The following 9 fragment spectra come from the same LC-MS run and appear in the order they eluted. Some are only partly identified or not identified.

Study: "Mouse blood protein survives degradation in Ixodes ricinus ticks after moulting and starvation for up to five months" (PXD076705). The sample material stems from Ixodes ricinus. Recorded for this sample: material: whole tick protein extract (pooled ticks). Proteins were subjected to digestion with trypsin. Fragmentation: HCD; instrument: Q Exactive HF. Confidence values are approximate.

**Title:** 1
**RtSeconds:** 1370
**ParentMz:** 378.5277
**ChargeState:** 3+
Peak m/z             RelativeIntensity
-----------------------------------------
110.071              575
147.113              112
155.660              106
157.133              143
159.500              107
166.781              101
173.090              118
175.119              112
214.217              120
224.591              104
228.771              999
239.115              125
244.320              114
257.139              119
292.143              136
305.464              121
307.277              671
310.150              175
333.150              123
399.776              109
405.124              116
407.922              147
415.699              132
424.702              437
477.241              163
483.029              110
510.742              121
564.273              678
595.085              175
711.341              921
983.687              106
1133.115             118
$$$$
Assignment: IATHFSSSQR
Conf.: 98%
Alternatives: nothing close
PTMs: none; Calculated mass: 1132.5625 Da; Bonds covered: 6 of 9; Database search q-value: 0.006
Fragment annotation: 110.071 H immonium | 157.133 a2 | 173.090 internal AT | 175.119 y1 | 239.115 internal TH | 310.150 internal ATH | 415.699 y7-H2O++ | 424.702 y7++ | 477.241 y4 | 510.742 y9++ | 564.273 y5 | 711.341 y6

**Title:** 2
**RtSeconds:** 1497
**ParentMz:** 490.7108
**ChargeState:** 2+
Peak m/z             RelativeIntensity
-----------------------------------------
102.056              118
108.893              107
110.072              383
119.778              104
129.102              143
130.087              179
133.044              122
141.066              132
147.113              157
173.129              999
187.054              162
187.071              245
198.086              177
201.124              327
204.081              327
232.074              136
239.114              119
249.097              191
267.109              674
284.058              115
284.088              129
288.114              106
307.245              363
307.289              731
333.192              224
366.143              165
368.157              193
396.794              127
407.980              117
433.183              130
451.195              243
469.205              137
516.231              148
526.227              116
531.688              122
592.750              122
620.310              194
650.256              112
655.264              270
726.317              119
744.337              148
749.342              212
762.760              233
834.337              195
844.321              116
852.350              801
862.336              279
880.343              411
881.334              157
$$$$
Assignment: C[Carbamidomethyl]AEGETWK
Conf.: 60%
Alternatives: something unlisted - 40%
Fragment annotation: 102.056 E immonium | 129.102 y1-H2O | 130.087 y1-NH3 | 133.044 a1 | 147.113 y1 | 204.081 a2 | 232.074 b2 | 333.192 y2 | 620.310 y5 | 749.342 y6

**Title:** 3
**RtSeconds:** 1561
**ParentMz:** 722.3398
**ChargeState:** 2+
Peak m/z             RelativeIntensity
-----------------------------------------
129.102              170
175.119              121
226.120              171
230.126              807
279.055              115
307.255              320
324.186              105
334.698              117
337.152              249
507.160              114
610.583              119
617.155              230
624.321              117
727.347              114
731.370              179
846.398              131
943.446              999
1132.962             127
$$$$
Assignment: [Acetyl]-SENKPDAQVEER
Conf.: 85%
Alternatives: something unlisted - 15%
PTMs: acetylation on the N-terminus; Calculated mass: 1442.6638 Da; Bonds covered: 4 of 11; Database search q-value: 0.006
Fragment annotation: 175.119 y1 | 731.370 y6 | 846.398 y7 | 943.446 y8

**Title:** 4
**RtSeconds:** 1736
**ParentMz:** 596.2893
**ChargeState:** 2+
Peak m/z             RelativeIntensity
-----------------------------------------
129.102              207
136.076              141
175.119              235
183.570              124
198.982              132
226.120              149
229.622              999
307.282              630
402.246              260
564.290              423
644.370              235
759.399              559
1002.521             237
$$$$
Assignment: [Acetyl]-M[Oxidation]DKDELVQR
Conf.: 90%
Alternatives: nothing close
PTMs: acetylation on the N-terminus and oxidation on M1; Calculated mass: 1190.5601 Da; Bonds covered: 5 of 8; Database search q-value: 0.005; Protein: 14-3-3 protein zeta (V5HMU2)
Fragment annotation: 175.119 y1 | 402.246 y3 | 564.290 parent-CH4SO++ | 644.370 y5 | 759.399 y6 | 1002.521 y8

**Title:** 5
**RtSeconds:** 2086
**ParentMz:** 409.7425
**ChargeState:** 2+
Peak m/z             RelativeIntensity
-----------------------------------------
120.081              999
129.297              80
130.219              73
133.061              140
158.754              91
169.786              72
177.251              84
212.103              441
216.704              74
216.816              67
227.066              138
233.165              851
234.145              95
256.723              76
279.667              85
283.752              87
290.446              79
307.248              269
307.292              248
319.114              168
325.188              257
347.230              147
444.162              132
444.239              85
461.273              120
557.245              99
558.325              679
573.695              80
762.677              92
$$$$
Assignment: FIPNLSK
Conf.: 75%
Alternatives: something unlisted - 25%
Fragment annotation: 120.081 F immonium | 212.103 internal PN | 233.165 a2 | 234.145 y2 | 279.667 y5++ | 325.188 internal IPN | 347.230 y3 | 461.273 y4 | 558.325 y5

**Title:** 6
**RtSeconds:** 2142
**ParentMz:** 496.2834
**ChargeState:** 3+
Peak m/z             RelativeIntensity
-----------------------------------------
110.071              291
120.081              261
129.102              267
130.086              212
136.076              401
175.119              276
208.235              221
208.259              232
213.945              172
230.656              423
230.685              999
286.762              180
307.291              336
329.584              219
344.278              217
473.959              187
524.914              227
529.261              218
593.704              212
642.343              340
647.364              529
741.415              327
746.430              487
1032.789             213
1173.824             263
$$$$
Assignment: KDDAVIVVTGWRK
Conf.: 90%
Alternatives: nothing close
PTMs: none; Calculated mass: 1485.8304 Da; Bonds covered: 4 of 12; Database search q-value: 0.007
Fragment annotation: 129.102 y1-H2O | 130.086 y1-NH3 | 529.261 b5 | 642.343 b6 | 647.364 y5 | 741.415 b7 | 746.430 y6

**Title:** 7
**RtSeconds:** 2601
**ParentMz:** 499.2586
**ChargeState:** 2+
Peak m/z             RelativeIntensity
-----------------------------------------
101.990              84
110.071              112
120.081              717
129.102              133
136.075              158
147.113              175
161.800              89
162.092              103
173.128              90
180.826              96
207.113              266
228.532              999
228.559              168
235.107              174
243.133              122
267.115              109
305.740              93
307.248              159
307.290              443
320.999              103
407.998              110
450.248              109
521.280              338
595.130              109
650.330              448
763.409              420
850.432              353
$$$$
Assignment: FSLEAQFR
Conf.: 95%
Alternatives: nothing close
PTMs: none; Calculated mass: 996.5029 Da; Bonds covered: 5 of 7; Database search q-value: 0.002
Fragment annotation: 120.081 F immonium | 207.113 a2 | 235.107 b2 | 243.133 internal LE | 450.248 y3 | 521.280 y4 | 650.330 y5 | 763.409 y6 | 850.432 y7

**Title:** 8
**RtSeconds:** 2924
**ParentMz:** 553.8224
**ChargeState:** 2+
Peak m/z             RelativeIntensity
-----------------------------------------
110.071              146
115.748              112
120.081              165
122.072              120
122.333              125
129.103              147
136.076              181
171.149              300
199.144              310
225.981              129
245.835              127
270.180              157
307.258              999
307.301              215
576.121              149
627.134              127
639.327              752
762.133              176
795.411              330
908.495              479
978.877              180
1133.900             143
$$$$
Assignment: VVLGVPFYGR
Conf.: 85%
Alternatives: something unlisted - 15%
PTMs: none; Calculated mass: 1105.6284 Da; Bonds covered: 3 of 9; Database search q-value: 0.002
Fragment annotation: 120.081 F immonium | 136.076 Y immonium | 171.149 a2 | 199.144 b2 | 270.180 internal VLG | 639.327 y5 | 795.411 y7 | 908.495 y8

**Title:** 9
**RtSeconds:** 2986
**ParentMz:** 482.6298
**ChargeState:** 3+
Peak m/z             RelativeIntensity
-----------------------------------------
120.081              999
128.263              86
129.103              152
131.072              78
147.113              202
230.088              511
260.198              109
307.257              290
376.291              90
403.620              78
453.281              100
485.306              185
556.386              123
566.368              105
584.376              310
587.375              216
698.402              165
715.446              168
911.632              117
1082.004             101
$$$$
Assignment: KGVISVFQVDLIK
Conf.: 85%
Alternatives: KGVLSVFQLDLVK - 10%
PTMs: none; Calculated mass: 1444.8654 Da; Bonds covered: 6 of 12; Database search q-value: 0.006; Protein: Putative vitellogenin (A0A6B0VBT1)
Fragment annotation (best match): 120.081 F immonium | 129.103 y1-H2O | 147.113 y1 | 260.198 y2 | 485.306 b5 | 556.386 a6 | 566.368 b6-H2O | 584.376 b6 | 587.375 y5 | 698.402 y6-NH3 | 715.446 y6